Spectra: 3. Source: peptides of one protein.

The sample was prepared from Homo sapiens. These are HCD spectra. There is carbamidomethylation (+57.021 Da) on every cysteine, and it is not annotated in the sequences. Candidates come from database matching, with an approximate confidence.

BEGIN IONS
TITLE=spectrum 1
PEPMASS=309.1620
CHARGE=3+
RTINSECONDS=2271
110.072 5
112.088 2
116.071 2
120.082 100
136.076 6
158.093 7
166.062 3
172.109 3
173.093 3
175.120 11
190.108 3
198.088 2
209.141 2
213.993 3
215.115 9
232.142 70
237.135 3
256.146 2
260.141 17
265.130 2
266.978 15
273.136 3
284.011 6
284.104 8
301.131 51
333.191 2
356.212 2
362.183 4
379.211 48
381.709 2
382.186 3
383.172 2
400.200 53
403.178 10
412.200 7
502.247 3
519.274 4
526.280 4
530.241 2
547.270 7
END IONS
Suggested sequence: YHVFFGR 0.99
Ions assigned: 110.072 H immonium; 112.088 R-17 immonium; 120.082 F immonium; 136.076 Y immonium; 158.093 y1-17; 175.120 y1; 190.108 y3^2+; 209.141 int(HV-28); 215.115 y2-17; 232.142 y2; 237.135 int(HV); 265.130 b4-18^2+; 273.136 a2; 301.131 b2; 362.183 y3-17; 379.211 y3; 381.709 y6^2+; 382.186 b3-18; 400.200 b3; 519.274 a4; 526.280 y4; 547.270 b4

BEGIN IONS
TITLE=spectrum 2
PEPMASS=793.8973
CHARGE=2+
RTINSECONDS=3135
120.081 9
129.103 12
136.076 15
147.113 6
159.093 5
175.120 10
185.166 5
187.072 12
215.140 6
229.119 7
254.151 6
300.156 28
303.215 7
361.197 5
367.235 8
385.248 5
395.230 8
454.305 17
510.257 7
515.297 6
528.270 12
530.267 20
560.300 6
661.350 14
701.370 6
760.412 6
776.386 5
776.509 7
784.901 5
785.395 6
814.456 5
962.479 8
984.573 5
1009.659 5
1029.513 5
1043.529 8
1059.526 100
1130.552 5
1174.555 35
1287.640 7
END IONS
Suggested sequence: EGLLDPSDVTAQWR 0.99
Ions assigned: 159.093 W immonium; 175.120 y1; 187.072 b2; 229.119 int(LD); 300.156 b3; 361.197 y2; 395.230 b4-18; 510.257 b5-18; 528.270 b5; 530.267 y9^2+; 560.300 y4; 661.350 y5; 760.412 y6; 784.901 parent-18^2+; 962.479 y8; 1059.526 y9; 1174.555 y10; 1287.640 y11

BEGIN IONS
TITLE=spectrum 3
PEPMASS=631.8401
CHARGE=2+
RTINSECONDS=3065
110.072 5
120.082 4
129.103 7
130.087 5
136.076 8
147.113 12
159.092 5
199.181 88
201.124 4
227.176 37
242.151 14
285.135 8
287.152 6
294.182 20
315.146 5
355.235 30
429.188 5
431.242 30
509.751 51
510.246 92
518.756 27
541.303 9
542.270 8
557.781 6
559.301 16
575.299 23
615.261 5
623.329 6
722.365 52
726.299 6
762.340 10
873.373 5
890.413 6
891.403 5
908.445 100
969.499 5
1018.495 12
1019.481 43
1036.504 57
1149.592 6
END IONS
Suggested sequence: LLQWYQHFK 0.99
Ions assigned: 110.072 H immonium; 120.082 F immonium; 129.103 y1-18; 130.087 y1-17; 136.076 Y immonium; 147.113 y1; 159.092 W immonium; 199.181 a2; 227.176 b2; 242.151 int(LQ); 285.135 int(HF); 287.152 int(QW-28); 294.182 y2; 315.146 int(QW); 355.235 b3; 429.188 int(YQH); 431.242 y3; 510.246 y7-17^2+; 518.756 y7^2+; 542.270 y4-17; 559.301 y4; 575.299 y8^2+; 623.329 parent-17^2+; 722.365 y5; 908.445 y6; 969.499 b7; 1019.481 y7-17; 1036.504 y7; 1149.592 y8

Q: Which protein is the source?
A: Ribitol-5-phosphate xylosyltransferase 1 (RXYLT1, Q9Y2B1).

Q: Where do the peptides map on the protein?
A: YHVFFGR (25-31), EGLLDPSDVTAQWR (118-131), LLQWYQHFK (414-422).

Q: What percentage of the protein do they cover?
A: 30 of its 443 residues (7%).